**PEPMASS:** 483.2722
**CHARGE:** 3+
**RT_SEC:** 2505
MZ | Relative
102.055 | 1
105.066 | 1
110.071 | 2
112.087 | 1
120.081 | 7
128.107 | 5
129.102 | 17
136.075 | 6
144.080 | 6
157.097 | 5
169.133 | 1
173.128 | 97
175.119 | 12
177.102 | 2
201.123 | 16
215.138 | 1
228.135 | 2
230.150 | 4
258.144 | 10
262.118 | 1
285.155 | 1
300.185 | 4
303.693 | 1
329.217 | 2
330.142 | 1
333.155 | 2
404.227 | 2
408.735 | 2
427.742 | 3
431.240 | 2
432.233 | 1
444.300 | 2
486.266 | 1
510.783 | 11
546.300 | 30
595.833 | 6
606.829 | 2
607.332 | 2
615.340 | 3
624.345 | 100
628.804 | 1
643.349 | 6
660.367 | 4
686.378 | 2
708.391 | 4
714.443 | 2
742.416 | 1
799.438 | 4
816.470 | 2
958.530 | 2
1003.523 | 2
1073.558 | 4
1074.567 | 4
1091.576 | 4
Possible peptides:
  SIGVAGFGVSELRR: 99%
Elemental formula: C63H106N20O19
Calculated mass: 1446.7943 Da
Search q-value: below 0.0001
Protein: Aldo/keto reductase (RAM_25335, A0A9R0UAD8)
Residues whose order the peaks leave open: S1-I2, G6-F7, G8-V9, S10-E11, L12-R13
Assignments:
| m/z | ion |
|---|---|
| 624.345 | y12++ |
| 173.128 | a2 |
| 546.300 | y10++ |
| 129.102 | GV-CO internal |
| 201.123 | b2 |
| 175.119 | y1 |
| 510.783 | y9++ |
| 258.144 | b3 |
| 120.081 | immonium F |
| 595.833 | y11++ |
| 643.349 | y5-NH3 |
| 157.097 | GV internal |
| 1074.567 | y10-NH3 |
| 799.438 | y7-NH3 |
| 230.150 | a3 |
| 1091.576 | y10 |
| 660.367 | y5 |
| 615.340 | y12-H2O++ |
| 1003.523 | y9-NH3 |
| 816.470 | y7 |
| 228.135 | GVA internal |
| 444.300 | y3 |
| 333.155 | AGFG internal |
| 408.735 | y7++ |
| 486.266 | SELR internal |
| 102.055 | immonium E |
| 262.118 | GFG internal |
| 742.416 | y6-NH3 |
| 285.155 | GVAG internal |
| 112.087 | immonium R-NH3 |

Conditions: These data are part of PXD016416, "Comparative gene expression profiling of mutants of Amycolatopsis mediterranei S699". The sample derives from Amycolatopsis mediterranei S699. The sample: material: cells. The digest was prepared with trypsin. Which instrument? Q Exactive.